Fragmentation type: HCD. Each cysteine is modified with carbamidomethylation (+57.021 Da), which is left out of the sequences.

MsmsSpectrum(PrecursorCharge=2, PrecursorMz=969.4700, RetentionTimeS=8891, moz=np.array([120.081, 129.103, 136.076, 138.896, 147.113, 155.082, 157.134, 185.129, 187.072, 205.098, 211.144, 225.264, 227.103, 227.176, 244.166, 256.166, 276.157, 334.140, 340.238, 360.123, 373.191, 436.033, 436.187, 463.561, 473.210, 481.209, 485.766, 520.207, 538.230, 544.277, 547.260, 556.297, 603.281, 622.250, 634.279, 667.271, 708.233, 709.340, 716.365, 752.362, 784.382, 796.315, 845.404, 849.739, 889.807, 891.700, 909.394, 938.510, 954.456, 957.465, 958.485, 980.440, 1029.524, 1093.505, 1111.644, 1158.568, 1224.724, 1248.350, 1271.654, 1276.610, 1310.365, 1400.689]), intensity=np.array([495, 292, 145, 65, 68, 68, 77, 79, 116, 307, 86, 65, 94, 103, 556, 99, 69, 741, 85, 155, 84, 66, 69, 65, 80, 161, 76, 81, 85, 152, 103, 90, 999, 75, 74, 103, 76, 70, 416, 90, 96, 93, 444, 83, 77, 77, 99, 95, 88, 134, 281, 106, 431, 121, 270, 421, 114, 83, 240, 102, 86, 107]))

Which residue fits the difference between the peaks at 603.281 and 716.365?
A gap of 113.084 fits leucine or isoleucine (L/I), residue mass 113.084.

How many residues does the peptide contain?
Its length is 17 residues.

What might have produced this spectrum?
  FGEFGEIEAIELPM[Oxidation]DPK	90%

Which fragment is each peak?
{"120.081": "Imm-F", "129.103": "y1-H2O", "147.113": "y1", "157.134": "internal-AI-CO", "185.129": "internal-AI", "187.072": "internal-GE", "205.098": "b2", "211.144": "internal-LP", "244.166": "y2", "334.140": "b3", "360.123": "internal-PM[Oxidation]D", "473.210": "internal-LPM[Oxidation]D", "481.209": "b4", "538.230": "b5", "603.281": "y5", "667.271": "b6", "716.365": "y6", "845.404": "y7", "909.394": "b8", "958.485": "y8", "980.440": "b9", "1029.524": "y9", "1093.505": "b10", "1158.568": "y10", "1271.654": "y11", "1400.689": "y12"}

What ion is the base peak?
The peak at m/z 603.281 belongs to y5, i.e. the last 5 residues (PMDPK), charge 1+.

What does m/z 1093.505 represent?
The signal at m/z 1093.505 corresponds to b10, namely the first 10 residues (FGEFGEIEAI), charge 1+.